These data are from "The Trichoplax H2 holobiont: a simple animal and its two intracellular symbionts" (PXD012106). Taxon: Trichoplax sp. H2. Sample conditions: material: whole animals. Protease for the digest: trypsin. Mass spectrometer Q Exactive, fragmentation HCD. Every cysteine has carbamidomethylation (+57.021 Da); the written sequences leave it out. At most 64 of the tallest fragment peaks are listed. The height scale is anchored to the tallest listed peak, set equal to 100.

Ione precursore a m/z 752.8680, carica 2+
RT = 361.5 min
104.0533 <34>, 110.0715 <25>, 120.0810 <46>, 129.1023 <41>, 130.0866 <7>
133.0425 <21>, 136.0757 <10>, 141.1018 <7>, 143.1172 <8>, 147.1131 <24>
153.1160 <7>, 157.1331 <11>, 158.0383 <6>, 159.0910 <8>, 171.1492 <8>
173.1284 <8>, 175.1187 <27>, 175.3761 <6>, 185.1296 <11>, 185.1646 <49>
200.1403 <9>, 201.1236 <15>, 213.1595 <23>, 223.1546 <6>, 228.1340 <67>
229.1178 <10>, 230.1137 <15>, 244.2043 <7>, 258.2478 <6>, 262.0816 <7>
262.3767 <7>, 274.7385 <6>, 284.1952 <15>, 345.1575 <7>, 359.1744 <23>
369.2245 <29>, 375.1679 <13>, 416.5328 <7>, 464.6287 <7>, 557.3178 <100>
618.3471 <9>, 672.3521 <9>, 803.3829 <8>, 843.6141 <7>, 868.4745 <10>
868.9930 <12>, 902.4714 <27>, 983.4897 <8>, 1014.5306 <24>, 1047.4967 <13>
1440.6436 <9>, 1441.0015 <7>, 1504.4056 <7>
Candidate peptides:
- INMVEVM[Oxidation]DPWVR (confidence 0.90)
- INM[Oxidation]VEVMDPWVR (confidence 0.10)
Same sequence; the site is what is uncertain.
PTMs: oxidation on M7
Formula: C66H105N17O19S2
Precursor mass error: +0.0 ppm
Cleavages seen: 6 of 11
Observed mass: 1503.721 Da
Order not fixed by the main ion series: I1-N2, E5-M7, P9-V11
Fragment annotation for the first candidate: {"175.1187": "y1", "557.3178": "y4", "672.3521": "y5", "1047.4967": "y8", "228.1340": "b2", "359.1744": "b3", "983.4897": "y8-64", "200.1403": "a2", "345.1575": "NMV internal", "104.0533": "imm. M", "159.0910": "imm. W"}